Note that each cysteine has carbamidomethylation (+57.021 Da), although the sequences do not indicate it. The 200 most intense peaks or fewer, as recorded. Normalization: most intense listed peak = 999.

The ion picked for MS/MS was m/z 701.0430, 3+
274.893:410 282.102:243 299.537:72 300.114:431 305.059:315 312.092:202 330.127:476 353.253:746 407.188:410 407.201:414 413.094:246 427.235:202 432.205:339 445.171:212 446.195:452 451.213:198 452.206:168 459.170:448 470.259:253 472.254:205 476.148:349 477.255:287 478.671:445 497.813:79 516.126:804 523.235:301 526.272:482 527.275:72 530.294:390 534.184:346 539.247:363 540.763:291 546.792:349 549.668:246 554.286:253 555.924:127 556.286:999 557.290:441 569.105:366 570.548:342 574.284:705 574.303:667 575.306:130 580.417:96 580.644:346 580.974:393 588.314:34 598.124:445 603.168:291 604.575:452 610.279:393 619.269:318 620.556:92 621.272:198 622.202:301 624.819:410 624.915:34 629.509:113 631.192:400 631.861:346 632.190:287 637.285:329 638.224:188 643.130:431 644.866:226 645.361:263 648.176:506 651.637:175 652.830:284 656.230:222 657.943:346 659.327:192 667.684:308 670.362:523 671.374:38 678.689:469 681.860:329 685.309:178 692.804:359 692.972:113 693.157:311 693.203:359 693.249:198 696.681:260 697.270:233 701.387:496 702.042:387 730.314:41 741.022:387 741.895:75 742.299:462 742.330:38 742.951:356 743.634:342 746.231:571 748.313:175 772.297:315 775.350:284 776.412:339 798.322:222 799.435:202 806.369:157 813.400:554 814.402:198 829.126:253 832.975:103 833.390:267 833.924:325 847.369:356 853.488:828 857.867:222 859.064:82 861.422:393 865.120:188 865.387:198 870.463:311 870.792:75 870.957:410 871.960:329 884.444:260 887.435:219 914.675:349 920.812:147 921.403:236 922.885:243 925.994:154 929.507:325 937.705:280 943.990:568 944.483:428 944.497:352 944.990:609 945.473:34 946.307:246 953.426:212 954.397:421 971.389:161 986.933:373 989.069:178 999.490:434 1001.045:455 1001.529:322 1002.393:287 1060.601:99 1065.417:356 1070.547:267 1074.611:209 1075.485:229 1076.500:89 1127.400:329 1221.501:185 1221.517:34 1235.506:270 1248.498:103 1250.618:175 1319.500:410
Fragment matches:
- 530.294: y6
- 813.400: y9
- 407.201: y9 2+
- 884.444: y10
- 556.286: y13 2+
- 624.819: y14 2+
- 580.644: y19 3+
- 943.990: y20 2+
- 853.488: b8
- 644.866: b13 2+
- 870.463: b18 2+
- 472.254: b5-H2O
- 580.974: y19 3+ 13C
- 814.402: y9 13C
- 870.957: b18 2+ 13C
- 944.497: y20 2+ 13C
First choice: TLFGALHLHLGGAPEGPAGTGK 90%
Modifications: none | Mass error: -2.1 ppm | Intensity explained: 15% | Cleavages seen: 8 of 21 | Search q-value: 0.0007 | Neutral mass: 2100.107 Da | Order not shown by the fragments: T1-L2, G4-L8, L10-G12, P14-G16, P17-A18, G19-K22

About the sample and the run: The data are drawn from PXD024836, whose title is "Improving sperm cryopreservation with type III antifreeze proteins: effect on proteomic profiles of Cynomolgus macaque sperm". Conditions of this sample: organism: Macaca fascicularis; material: sperm. The protease here was trypsin. The instrument in this experiment was timsTOF Pro.